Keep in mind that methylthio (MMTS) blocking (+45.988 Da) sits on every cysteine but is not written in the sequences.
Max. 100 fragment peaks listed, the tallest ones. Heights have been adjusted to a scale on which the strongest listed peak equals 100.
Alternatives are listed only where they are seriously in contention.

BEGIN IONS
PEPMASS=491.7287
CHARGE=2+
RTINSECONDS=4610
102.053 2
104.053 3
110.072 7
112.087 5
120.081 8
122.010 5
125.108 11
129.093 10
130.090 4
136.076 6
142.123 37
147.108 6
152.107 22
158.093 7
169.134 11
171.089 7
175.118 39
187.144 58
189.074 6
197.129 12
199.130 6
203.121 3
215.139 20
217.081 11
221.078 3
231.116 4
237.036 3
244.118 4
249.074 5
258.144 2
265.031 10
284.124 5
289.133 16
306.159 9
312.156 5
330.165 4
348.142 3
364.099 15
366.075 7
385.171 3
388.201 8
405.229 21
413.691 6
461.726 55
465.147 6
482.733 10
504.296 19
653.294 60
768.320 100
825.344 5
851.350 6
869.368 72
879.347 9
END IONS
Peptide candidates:
* LTDCVVMR (very strong)
PTMs: only the fixed ones; Chemical formula: C39H71N11O12S3; Mass error: -1.8 ppm; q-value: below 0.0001; Observed mass: 981.443 Da
Marked peaks:
y1: 175.118
y2: 306.159
y3: 405.229
y4: 504.296
y5: 653.294
y6: 768.320
y7: 869.368
b2: 215.139
b3: 330.165
y1-NH3: 158.093
y2-NH3: 289.133
y3-NH3: 388.201
y7-H2O: 851.350
b2-H2O: 197.129
b3-H2O: 312.156
a2: 187.144
internal VM-CO: 203.121
internal TD: 217.081
internal CV-CO: 221.078
internal VM: 231.116
internal DC-CO: 237.036
internal CV: 249.074
internal DC: 265.031
internal CVV: 348.142
internal DCV: 364.099
internal TDCV: 465.147
imm M: 104.053
imm R-NH3: 112.087

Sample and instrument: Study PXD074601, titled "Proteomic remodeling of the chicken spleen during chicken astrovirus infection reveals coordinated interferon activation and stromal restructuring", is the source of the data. Sample organism: Gallus gallus. Sample details: strain: specific-pathogen-free White Leghorn; material: spleen; time: 4 days post-infection. Digestion was done with trypsin. The instrument was Q Exactive.